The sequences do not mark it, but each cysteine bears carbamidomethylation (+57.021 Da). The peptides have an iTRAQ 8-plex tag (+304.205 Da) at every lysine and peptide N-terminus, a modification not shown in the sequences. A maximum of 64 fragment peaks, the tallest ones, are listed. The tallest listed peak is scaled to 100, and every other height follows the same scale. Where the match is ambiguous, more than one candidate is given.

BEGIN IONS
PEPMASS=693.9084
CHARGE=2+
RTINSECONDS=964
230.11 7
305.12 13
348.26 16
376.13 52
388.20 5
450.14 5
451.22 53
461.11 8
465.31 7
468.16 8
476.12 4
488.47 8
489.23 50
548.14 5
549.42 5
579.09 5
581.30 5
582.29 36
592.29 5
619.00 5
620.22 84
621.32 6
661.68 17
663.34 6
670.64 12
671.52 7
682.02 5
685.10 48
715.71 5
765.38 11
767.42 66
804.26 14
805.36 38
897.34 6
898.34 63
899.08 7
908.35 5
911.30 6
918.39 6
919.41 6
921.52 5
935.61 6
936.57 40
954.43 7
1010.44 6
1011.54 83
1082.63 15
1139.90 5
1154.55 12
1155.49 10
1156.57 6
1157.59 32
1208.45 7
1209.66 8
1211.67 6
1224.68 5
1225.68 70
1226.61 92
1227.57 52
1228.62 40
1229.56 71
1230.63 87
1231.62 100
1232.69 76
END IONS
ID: ALMANMK
Confidence: highly likely, 90%
Modifications: only the fixed ones
Molecular formula: C46[13C]14H107N15[15N]2O15S2
Monoisotopic mass: 1385.7984 Da
Cleavages seen: 5 of 6
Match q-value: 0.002
Peak labels: a1 = 348.26, b1 = 376.13, y1 = 451.22, b2 = 489.23, y2 = 582.29, a3 = 592.29, b3 = 620.22, b3 isotope = 621.32, a4 = 663.34, precursor-H2O^2+ = 685.10, y4 = 767.42, b5 = 805.36, y5 = 898.34, b6-H2O = 918.39, y6 = 1011.54

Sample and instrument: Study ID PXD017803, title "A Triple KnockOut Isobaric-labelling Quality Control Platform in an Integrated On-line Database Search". The sample originates from Saccharomyces cerevisiae. Cleaved with trypsin. Fragmentation was carried out by CID. Fragment m/z values are accurate only to about 0.5.